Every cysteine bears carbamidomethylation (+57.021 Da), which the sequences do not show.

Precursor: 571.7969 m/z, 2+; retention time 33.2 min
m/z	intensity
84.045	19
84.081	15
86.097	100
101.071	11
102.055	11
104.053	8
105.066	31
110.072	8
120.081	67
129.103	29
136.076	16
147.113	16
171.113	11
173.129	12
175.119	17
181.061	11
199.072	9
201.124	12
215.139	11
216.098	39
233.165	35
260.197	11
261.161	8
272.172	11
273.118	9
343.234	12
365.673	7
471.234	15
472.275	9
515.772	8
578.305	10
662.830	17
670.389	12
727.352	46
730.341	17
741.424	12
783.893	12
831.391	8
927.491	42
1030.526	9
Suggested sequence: SQGEAVGELPR [0.99]
Error: +5.7 ppm
Backbone bonds with an ion: 6 of 10
Precursor neutral mass: 1141.579 Da
Termini: one end was not made by the enzyme
Peak identities: y1 +R = 175.119, y2 +P = 272.172, y6 = 670.389, y7 +A = 741.424, y9 +GE = 927.491, b2 +SQ = 216.098, b3 +G = 273.118, b2-NH3 = 199.072, imm. E-H2O = 84.045, imm. L/I = 86.097, imm. Q = 101.071, imm. E = 102.055

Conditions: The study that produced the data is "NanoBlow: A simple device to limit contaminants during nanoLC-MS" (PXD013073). The sample originates from Mus musculus. The proteins underwent trypsin digestion. Setup: Q Exactive, HCD.